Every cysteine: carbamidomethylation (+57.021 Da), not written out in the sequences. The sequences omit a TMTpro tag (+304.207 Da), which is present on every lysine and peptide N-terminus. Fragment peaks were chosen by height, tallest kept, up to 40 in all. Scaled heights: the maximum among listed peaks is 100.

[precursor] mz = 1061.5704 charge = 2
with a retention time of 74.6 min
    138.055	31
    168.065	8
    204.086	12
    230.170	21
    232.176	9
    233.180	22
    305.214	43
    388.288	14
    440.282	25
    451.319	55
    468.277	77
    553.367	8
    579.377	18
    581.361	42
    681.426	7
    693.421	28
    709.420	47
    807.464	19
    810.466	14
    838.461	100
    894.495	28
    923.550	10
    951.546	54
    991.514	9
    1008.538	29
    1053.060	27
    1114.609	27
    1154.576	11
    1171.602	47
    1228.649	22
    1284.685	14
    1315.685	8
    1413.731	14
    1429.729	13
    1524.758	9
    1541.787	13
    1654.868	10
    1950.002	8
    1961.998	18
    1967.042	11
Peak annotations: y(1) = 451.319, y(2) = 579.377, y(3) = 693.421, y(4) = 807.464, y(5) = 894.495, y(6) = 1008.538, y(7) = 1171.602, y(8) = 1284.685, y(9) = 1413.731, y(10) = 1541.787, y(11) = 1654.868, b(1) = 468.277, b(2) = 581.361, b(3) = 709.420, b(4) = 838.461, b(5) = 951.546, b(6) = 1114.609, b(7) = 1228.649, b(8) = 1315.685, b(9) = 1429.729, y(6)-NH3 = 991.514, y(7)-NH3 = 1154.576, y(10)-NH3 = 1524.758, a(1) = 440.282, a(2) = 553.367, a(3) = 681.426, a(4) = 810.466, a(5) = 923.550, precursor-NH3(2+) = 1053.060, cleaved tag = 305.214
Peptide: YLQEIYNSNNQK
Confidence: near certain, 99%
Alternative assignments: none in contention
PTMs: only the fixed ones | Calculated mass: 2121.1352 Da | Backbone bonds with an ion: 11 of 11 | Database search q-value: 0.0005 | Protein match: Fibrinogen gamma chain (FGG, P02679)

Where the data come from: Taxonomy: Homo sapiens. The digestion used trypsin. Peptides were fragmented with HCD and the spectra were recorded on Orbitrap Exploris 480.